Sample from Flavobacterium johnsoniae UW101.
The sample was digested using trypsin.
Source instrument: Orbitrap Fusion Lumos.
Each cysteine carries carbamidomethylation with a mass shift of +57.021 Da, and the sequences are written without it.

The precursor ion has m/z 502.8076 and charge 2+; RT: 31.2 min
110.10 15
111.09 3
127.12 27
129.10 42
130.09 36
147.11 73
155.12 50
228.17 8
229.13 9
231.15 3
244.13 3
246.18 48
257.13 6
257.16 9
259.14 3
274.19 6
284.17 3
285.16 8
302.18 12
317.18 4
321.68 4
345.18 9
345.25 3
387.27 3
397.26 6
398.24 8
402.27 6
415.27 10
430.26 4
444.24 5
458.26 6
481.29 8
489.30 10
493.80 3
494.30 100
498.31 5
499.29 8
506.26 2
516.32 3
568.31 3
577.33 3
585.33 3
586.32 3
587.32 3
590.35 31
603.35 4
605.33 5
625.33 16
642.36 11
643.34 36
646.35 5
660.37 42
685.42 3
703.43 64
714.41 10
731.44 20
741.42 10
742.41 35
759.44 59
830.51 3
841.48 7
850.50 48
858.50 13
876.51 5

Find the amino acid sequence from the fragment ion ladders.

Precursor neutral mass is 1003.601 Da (m/z 502.8076, charge state 2+).

From a start of water plus a proton (19.018), the y ions read from the C-terminal end:
y1 147.11: +128.09 = K
y2 246.18: +99.07 = V
y3 345.25: +99.07 = V
y4 402.27: +57.02 = G
y5 489.30: +87.03 = S
y6 590.35: +101.05 = T
y7 703.43: +113.08 = L/I
y8 850.50: +147.07 = F
Remaining mass between the last y ion and MH+: 154.11 = K with the terminal +26.02

b ions: N-terminus first, starting mass one proton (1.007):
b1 155.12: +154.11 = K with the terminal +26.02
b2 302.18: +147.06 = F
b3 415.27: +113.09 = L/I
b4 516.32: +101.05 = T
b5 603.35: +87.03 = S
b6 660.37: +57.02 = G
b7 759.44: +99.07 = V
b8 858.50: +99.06 = V
Last b ion to MH+ minus water: 128.10 = K

The sequence assigned to this spectrum is [+26.0157]-KFITSGVVK, and its computed mass is 1003.607 Da. Note that the steps do not separate L from I.

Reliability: strong
Matched peaks:
147.11,y1
246.18,y2
345.25,y3
402.27,y4
489.30,y5
590.35,y6
703.43,y7
850.50,y8
155.12,b1
302.18,b2
415.27,b3
516.32,b4
603.35,b5
660.37,b6
759.44,b7
858.50,b8
129.10,y1-H2O
130.09,y1-NH3
228.17,y2-H2O
685.42,y7-H2O
284.17,b2-H2O
285.16,b2-NH3
397.26,b3-H2O
398.24,b3-NH3
498.31,b4-H2O
499.29,b4-NH3
585.33,b5-H2O
586.32,b5-NH3
642.36,b6-H2O
643.34,b6-NH3
321.68,b6-H2O++
741.42,b7-H2O
742.41,b7-NH3
841.48,b8-NH3
127.12,a1
274.19,a2
387.27,a3
731.44,a7
830.51,a8
493.80,precursor-H2O++
494.30,precursor-NH3++
244.13,SGV internal
345.18,TSGV internal